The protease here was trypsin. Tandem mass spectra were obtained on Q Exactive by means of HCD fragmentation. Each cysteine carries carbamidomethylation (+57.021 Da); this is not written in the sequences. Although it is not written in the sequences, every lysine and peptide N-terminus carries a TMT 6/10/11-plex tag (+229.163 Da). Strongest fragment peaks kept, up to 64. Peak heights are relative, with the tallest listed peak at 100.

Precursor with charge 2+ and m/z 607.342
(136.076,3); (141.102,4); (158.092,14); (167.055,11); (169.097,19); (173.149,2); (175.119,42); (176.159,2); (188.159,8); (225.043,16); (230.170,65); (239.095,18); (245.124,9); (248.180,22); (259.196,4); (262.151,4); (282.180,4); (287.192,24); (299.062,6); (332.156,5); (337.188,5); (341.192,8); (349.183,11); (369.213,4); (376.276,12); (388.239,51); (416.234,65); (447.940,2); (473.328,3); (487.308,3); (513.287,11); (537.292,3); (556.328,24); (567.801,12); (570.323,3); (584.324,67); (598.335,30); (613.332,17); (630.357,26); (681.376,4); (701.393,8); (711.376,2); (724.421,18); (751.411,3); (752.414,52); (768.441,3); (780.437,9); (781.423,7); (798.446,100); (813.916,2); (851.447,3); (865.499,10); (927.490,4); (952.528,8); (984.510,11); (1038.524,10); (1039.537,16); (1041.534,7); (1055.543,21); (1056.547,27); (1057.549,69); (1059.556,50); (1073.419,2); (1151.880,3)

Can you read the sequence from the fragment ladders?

The 2+ precursor at m/z 607.342 corresponds to a neutral mass of 1212.669 Da.

y series from the C-terminal end, starting value H2O + H+ (19.018):
y1 175.119: +156.101 = R
y2 262.151: +87.032 = S
y3 349.183: +87.032 = S
y 630.357: +281.174 = a gap, left open
y 701.393: +71.036 = A
y 798.446: +97.053 = P
y 927.490: +129.044 = E
Subtracting the last y ion from MH+: 286.19 = G with the terminal +229.16

b series | from N-terminus | start H+ (1.007):
b1 287.192: +286.185 = G with the terminal +229.16
b2 416.234: +129.042 = E
b3 513.287: +97.053 = P
b4 584.324: +71.037 = A
b5 681.376: +97.052 = P
b6 752.414: +71.038 = A
b7 865.499: +113.085 = L/I
b8 952.528: +87.029 = S
End of the b ladder to MH+ - H2O: 243.14 = a gap (could be R + S, in either order)

Match: GEPAPALSSR, calculated mass 1212.667 Da. The ladders do not distinguish L from I.

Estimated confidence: 99%
Peak labels:
175.119 → y(1)
262.151 → y(2)
349.183 → y(3)
630.357 → y(6)
701.393 → y(7)
798.446 → y(8)
927.490 → y(9)
287.192 → b(1)
416.234 → b(2)
513.287 → b(3)
584.324 → b(4)
681.376 → b(5)
752.414 → b(6)
865.499 → b(7)
952.528 → b(8)
158.092 → y(1)-NH3
245.124 → y(2)-NH3
332.156 → y(3)-NH3
613.332 → y(6)-NH3
780.437 → y(8)-H2O
781.423 → y(8)-NH3
259.196 → a(1)
388.239 → a(2)
556.328 → a(4)
724.421 → a(6)
598.335 → prec-H2O++
141.102 → internal PA-CO
169.097 → internal PA
282.180 → internal PAL
337.188 → internal PAPA
369.213 → internal PALS
230.170 → whole tag